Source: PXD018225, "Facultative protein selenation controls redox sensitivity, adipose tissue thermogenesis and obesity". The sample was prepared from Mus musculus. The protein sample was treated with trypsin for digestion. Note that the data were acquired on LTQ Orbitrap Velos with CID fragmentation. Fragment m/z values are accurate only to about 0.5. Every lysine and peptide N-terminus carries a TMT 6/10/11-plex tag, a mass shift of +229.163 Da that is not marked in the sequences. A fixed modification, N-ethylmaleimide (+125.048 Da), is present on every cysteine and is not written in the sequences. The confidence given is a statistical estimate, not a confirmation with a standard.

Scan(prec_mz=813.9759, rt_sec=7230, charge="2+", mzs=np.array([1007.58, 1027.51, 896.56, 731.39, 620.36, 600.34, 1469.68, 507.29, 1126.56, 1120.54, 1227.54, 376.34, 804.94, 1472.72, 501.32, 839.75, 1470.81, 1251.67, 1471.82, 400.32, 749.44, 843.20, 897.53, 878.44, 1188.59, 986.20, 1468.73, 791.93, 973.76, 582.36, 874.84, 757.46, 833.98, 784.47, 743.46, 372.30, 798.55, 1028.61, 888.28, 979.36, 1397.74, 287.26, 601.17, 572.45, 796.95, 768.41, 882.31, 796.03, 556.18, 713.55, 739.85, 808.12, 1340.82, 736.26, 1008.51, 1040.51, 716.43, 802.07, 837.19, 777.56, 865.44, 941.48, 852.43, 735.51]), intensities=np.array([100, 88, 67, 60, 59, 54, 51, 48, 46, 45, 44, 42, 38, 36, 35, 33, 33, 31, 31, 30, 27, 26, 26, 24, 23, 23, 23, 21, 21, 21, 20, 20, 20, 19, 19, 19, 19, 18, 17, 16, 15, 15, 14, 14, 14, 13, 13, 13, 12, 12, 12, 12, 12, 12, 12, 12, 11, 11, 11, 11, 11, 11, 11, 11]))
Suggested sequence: GLTVMFEIMK
Posterior probability: 99%
Other contenders: none in contention
Modifications: only the fixed ones
Mass error: +5.0 ppm
Matched intensity: 59%
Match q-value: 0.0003
Precursor neutral mass: 1625.937 Da
Ions assigned: 376.34 (y1 +K); 507.29 (y2 +M); 620.36 (y3 +I); 749.44 (y4 +E); 896.56 (y5 +F); 1027.51 (y6 +M); 1126.56 (y7 +V); 1227.54 (y8 +T); 1340.82 (y9 +L); 287.26 (b1 +G); 400.32 (b2 +L); 501.32 (b3 +T); 600.34 (b4 +V); 731.39 (b5 +M); 878.44 (b6 +F); 1007.58 (b7 +E); 1120.54 (b8 +I); 1251.67 (b9 +M); 582.36 (b4-H2O); 372.30 (a2); 572.45 (a4); 804.94 (parent-H2O++); 601.17 (b4 M+1); 897.53 (y5 M+1); 1008.51 (b7 M+1); 1028.61 (y6 M+1)